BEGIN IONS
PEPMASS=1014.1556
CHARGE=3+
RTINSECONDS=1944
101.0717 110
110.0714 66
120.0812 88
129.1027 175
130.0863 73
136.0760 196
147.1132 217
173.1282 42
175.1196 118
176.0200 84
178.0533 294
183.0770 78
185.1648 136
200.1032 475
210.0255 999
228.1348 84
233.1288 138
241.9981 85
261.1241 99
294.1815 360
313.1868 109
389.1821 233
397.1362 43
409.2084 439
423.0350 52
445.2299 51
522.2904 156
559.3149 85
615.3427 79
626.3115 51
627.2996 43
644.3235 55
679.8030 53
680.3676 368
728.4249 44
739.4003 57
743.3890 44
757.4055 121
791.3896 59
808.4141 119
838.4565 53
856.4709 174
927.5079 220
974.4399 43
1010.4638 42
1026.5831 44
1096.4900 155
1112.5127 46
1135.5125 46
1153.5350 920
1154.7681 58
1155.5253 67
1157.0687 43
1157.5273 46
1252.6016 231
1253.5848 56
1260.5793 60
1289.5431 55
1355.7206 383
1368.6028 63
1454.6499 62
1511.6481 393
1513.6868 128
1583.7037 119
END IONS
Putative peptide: AQITTQ[Deamidated]LVAVEDSTAGSDVGC[Carbamidomethyl]QQGTIDFK
Confidence: fairly confident, 95%
PTMs: deamidation on Q6 and carbamidomethylation on C21
Elemental formula: C127H206N34O50S
Calculated mass: 3039.4343 Da
Matched intensity: 53%
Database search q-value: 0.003
Source protein: Right handed beta helix domain-containing protein (ACA1_153260, L8HFV3)
Taxon: Acanthamoeba castellanii
Order not fixed by the main ion series: A1-Q2, T4-Q6, E11-G16, S17-D18, C21-Q22, G24-T25
Ion assignments:
1153.5350  y10
200.1032  b2
409.2084  y3
680.3676  y6
294.1815  y2
1252.6016  y11
927.5079  b9
147.1132  y1
129.1027  y1-H2O
856.4709  b8
522.2904  y4
1096.4900  y9
757.4055  b7
808.4141  y7
101.0717  Imm-Q
313.1868  b3
120.0812  Imm-F
183.0770  b2-NH3
130.0863  y1-NH3
1454.6499  y13
791.3896  y7-NH3
739.4003  b7-H2O
644.3235  b6
838.4565  b8-H2O
445.2299  internal-ITTQ[Deamidated]
626.3115  b6-H2O
1135.5125  y10-H2O
1026.5831  b10
627.2996  b6-NH3

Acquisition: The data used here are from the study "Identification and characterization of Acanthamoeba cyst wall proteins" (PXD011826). The sample derives from Acanthamoeba castellanii str. Neff. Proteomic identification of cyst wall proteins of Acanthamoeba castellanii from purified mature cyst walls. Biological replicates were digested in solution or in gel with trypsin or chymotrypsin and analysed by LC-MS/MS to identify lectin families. The sample: strain: Neff; material: purified mature cyst walls. Digestion enzyme: trypsin.